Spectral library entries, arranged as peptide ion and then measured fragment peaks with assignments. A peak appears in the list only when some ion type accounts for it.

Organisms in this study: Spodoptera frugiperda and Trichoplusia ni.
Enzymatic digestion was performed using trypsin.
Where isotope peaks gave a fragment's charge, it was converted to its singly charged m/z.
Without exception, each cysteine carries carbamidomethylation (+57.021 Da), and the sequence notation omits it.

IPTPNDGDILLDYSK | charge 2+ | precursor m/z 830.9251
1660.847: 26 (precursor)
1547.763: 13 (y14)
1529.746: 2 (y14-H2O)
1450.708: 26 (y13)
1432.697: 10 (y13-H2O)
1349.661: 100 (y12)
1331.645: 9 (y12-H2O)
1264.644: 10 (b12)
1252.608: 17 (y11)
1235.585: 2 (y11-NH3)
1138.565: 14 (y10)
1036.530: 10 (b10)
1023.538: 15 (y9)
966.517: 3 (y8)
923.449: 11 (b9)
905.432: 3 (b9-H2O)
895.457: 2 (a9)
851.490: 11 (y7)
810.360: 8 (b8)
792.352: 2 (b8-H2O)
738.405: 14 (y6)
638.317: 3 (b6)
625.321: 13 (y5)
612.263: 5 (internal PNDGDI)
525.233: 2 (internal PTPND)
512.237: 14 (y4)
499.179: 10 (internal PNDGD)
397.210: 15 (y3)
342.203: 2 (internal DIL)
327.131: 5 (internal PND)
312.193: 8 (b3)
251.103: 1 (internal YS)
234.145: 12 (y2)
216.135: 3 (y2-H2O)
212.103: 4 (internal PN)
211.145: 12 (b2)
199.108: 11 (internal PT)
183.150: 7 (a2)
181.098: 2 (internal PT-H2O)
171.113: 8 (internal PT-CO)
147.113: 5 (y1)
136.076: 6 (Imm-Y)
130.087: 2 (y1-NH3)
129.103: 4 (y1-H2O)
Confidence: very strong

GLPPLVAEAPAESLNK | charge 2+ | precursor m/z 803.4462
1435.781: 100 (y14)
1417.763: 5 (y14-H2O)
1338.731: 24 (y13)
1241.670: 6 (y12)
1128.593: 14 (y11)
1029.522: 23 (y10)
958.488: 9 (y9)
940.469: 2 (y9-H2O)
829.445: 10 (y8)
758.406: 18 (y7)
741.378: 2 (y7-NH3)
607.346: 5 (internal PPLVAE)
590.312: 2 (y5)
581.327: 2 (internal PLVAEA)
577.368: 2 (b6)
549.379: 2 (a6)
510.290: 2 (internal PLVAE)
478.303: 4 (b5)
461.272: 5 (y4)
407.266: 10 (internal PPLV)
310.214: 2 (internal PLV)
308.197: 8 (internal LPP)
298.142: 2 (internal EAP)
261.156: 7 (y2)
244.130: 3 (y2-NH3)
228.134: 2 (internal LN)
211.144: 4 (internal LP)
200.140: 4 (internal LN-CO)
183.150: 3 (internal LP-CO)
171.112: 2 (b2)
147.113: 5 (y1)
143.118: 2 (a2)
129.103: 5 (y1-H2O)
Confidence: very strong

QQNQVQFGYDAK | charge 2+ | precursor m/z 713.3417
1169.555: 48 (y10)
927.457: 29 (y8)
828.392: 67 (y7)
811.367: 67 (y7-NH3)
700.332: 100 (y6)
553.265: 87 (y5)
482.199: 84 (b4-NH3)
354.142: 19 (b3-NH3)
333.177: 20 (y3)
240.098: 59 (b2-NH3)
239.115: 26 (b2-H2O)
218.149: 94 (y2)
147.112: 21 (y1)
136.075: 20 (Imm-Y)
Confidence: very strong

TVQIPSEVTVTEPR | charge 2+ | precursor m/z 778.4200
1355.724: 2 (y12)
1338.696: 2 (y12-NH3)
1227.660: 10 (y11)
1114.575: 100 (y10)
1096.559: 3 (y10-H2O)
1017.521: 5 (y9)
930.490: 2 (y8)
801.448: 3 (y7)
702.379: 4 (y6)
502.263: 1 (y4)
442.267: 2 (b4)
413.203: 1 (internal PSEV)
329.182: 25 (b3)
314.135: 1 (internal PSE)
272.172: 7 (y2)
242.150: 2 (internal QI)
214.155: 5 (internal QI-CO)
201.124: 7 (b2)
173.129: 8 (a2)
Confidence: very strong